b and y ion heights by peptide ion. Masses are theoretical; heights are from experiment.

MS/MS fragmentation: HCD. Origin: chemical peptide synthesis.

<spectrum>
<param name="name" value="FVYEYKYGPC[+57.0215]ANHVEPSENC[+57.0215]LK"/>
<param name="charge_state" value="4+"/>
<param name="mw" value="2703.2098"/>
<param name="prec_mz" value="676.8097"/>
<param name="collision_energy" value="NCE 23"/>
<mz_array>820.032 247.144 722.663 765.677 853.375 668.309 853.054 847.398 937.912 856.380 976.440 815.361 424.203 410.207 827.869 147.113 830.408 552.249 663.809 1075.509 571.256 539.250 1083.491 663.313 652.298 699.328 606.788 1001.959 576.933 534.270</mz_array>
<intensity_array>999 241 115 102 87 73 71 70 36 35 34 25 24 21 21 16 13 12 11 11 10 10 9 9 9 8 8 7 7 6</intensity_array>
<label>"y20 3+" "b2" "y18 3+" "y19 3+" "b21 3+" "y17 3+" "y21 3+" "y7" "y16 2+" "y15 2+" "y8" "b13 2+" "y7 2+" "b3" "y14 2+" "y1" "b6" "y14 3+" "y11 2+" "y9" "y15 3+" "b4" "y18 2+" "y5" "b16 3+" "y12 2+" "y10 2+" "y17 2+" "b14 3+" "y4"</label>
</spectrum>

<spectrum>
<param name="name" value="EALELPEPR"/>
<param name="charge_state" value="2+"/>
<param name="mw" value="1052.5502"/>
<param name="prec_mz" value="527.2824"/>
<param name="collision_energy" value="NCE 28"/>
<mz_array>498.267 611.351 740.394 272.172 201.087 853.478 443.214 314.171 249.637 427.243 306.179 556.298 401.214 175.119 924.515 370.701</mz_array>
<intensity_array>999 384 313 180 162 144 98 82 51 40 38 32 23 11 10 2</intensity_array>
<label>"y4" "y5" "y6" "y2" "b2" "y7" "b4" "b3" "y4 2+" "y7 2+" "y5 2+" "b5" "y3" "y1" "y8" "y6 2+"</label>
</spectrum>

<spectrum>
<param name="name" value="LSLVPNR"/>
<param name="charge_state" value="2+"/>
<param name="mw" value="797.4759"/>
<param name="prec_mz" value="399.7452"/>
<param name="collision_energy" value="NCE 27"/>
<mz_array>386.215 598.367 685.399 485.283 201.123 314.207 175.119 413.276 289.162 243.145</mz_array>
<intensity_array>999 684 623 400 274 92 70 14 14 7</intensity_array>
<label>"y3" "y5" "y6" "y4" "b2" "b3" "y1" "b4" "y2" "y4 2+"</label>
</spectrum>

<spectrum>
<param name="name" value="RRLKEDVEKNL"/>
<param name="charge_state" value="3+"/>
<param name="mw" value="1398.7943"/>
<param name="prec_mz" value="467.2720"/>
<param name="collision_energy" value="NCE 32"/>
<mz_array>577.836 513.788 399.733 132.102 634.857 246.145 449.267</mz_array>
<intensity_array>999 639 638 135 109 100 76</intensity_array>
<label>"b9 2+" "b8 2+" "b6 2+" "y1" "b10 2+" "y2" "b7 2+"</label>
</spectrum>

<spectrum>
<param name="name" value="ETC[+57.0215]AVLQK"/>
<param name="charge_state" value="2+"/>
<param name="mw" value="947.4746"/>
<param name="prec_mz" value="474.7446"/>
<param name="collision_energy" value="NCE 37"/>
<mz_array>388.255 558.361 487.324 275.171 147.113 718.392 231.098 359.699 391.128 819.439 462.165 244.166 561.234</mz_array>
<intensity_array>999 645 567 562 497 324 71 68 38 35 31 24 9</intensity_array>
<label>"y3" "y5" "y4" "y2" "y1" "y6" "b2" "y6 2+" "b3" "y7" "b4" "y4 2+" "b5"</label>
</spectrum>

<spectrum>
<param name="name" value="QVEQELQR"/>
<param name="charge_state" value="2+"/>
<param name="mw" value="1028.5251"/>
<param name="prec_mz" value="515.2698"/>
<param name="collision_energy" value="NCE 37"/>
<mz_array>802.405 673.363 416.262 545.304 175.119 303.178 901.474 228.134 357.177 855.421</mz_array>
<intensity_array>999 467 408 407 375 266 124 68 45 5</intensity_array>
<label>"y6" "y5" "y3" "y4" "y1" "y2" "y7" "b2" "b3" "b7"</label>
</spectrum>

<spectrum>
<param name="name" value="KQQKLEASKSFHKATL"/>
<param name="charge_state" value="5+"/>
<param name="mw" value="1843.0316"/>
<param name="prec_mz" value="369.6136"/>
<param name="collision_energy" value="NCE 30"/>
<mz_array>132.102 385.219 432.282 402.224 257.161 233.150 514.291 457.259 413.743 609.828 509.788 285.174 471.593 569.341 340.194 803.441 545.306 706.886</mz_array>
<intensity_array>999 764 522 409 337 316 313 291 268 256 242 220 207 201 170 158 137 126</intensity_array>
<label>"y1" "b3" "y4" "y7 2+" "b2" "y2" "b13 3+" "b8 2+" "b7 2+" "y11 2+" "y9 2+" "y5 2+" "b12 3+" "y5" "y9 3+" "y7" "y10 2+" "b12 2+"</label>
</spectrum>

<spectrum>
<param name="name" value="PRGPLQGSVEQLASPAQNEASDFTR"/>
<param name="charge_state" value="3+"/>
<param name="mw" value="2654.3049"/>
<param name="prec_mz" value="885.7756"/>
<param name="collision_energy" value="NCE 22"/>
<mz_array>618.286 710.881 1235.565 667.365 631.846 575.304 661.802 1322.597 1420.754 1393.634 1333.722 939.417 858.955 696.331 1067.475 794.926 980.498 697.321 825.374 625.294 1138.512 649.378 511.275 1021.543 1149.601 892.500 1262.685 423.235 759.407 753.863 915.977 175.119 538.262 1059.532 1117.046 276.167 521.319 1506.718 1016.016 817.892 882.413 254.161 793.432</mz_array>
<intensity_array>999 959 757 682 514 453 447 379 203 201 178 159 153 126 111 105 94 92 89 84 79 77 74 72 71 68 66 60 57 56 51 46 45 38 38 38 33 33 31 30 30 29 22</intensity_array>
<label>"y11 2+" "b14 2+" "y11" "b13 2+" "b12 2+" "b11 2+" "y12 2+" "y12" "b14" "y13" "b13" "y8" "b17 2+" "y6" "y9" "b16 2+" "b19 2+" "y13 2+" "y7" "y5" "y10" "b6" "b10 2+" "b10" "b11" "b9" "b12" "y3" "b15 2+" "y14 2+" "b18 2+" "y1" "y4" "b21 2+" "b22 2+" "y2" "b5" "y14" "b20 2+" "y15 2+" "y16 2+" "b2" "b8"</label>
</spectrum>

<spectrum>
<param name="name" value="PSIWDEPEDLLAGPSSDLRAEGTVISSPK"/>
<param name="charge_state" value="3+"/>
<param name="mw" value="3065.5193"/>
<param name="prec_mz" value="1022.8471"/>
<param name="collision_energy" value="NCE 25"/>
<mz_array>1170.108 1292.143 1234.629 850.944 1385.182 886.463 599.282 185.092 999.547 298.176 629.362 244.166 822.434 728.325 147.113 484.255 1121.582 331.198 730.391</mz_array>
<intensity_array>999 554 381 337 332 274 238 206 189 164 151 143 137 130 111 94 87 76 76</intensity_array>
<label>"y23 2+" "y25 2+" "y24 2+" "y17 2+" "y26 2+" "y18 2+" "b5" "b2" "y20 2+" "b3" "y12 2+" "y2" "y16 2+" "b6" "y1" "b4" "y22 2+" "y3" "y14 2+"</label>
</spectrum>

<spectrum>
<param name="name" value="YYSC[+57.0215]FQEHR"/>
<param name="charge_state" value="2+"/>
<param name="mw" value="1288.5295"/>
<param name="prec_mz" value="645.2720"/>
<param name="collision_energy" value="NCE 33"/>
<mz_array>963.410 716.347 312.178 482.209 876.378 327.134 175.119 569.279 563.740 441.220 1126.474 438.693 414.166 358.677 574.197 721.265 978.366</mz_array>
<intensity_array>999 314 298 264 228 220 214 199 149 131 127 97 56 15 6 6 6</intensity_array>
<label>"y7" "y5" "y2" "y7 2+" "y6" "b2" "y1" "y4" "y8 2+" "y3" "y8" "y6 2+" "b3" "y5 2+" "b4" "b5" "b7"</label>
</spectrum>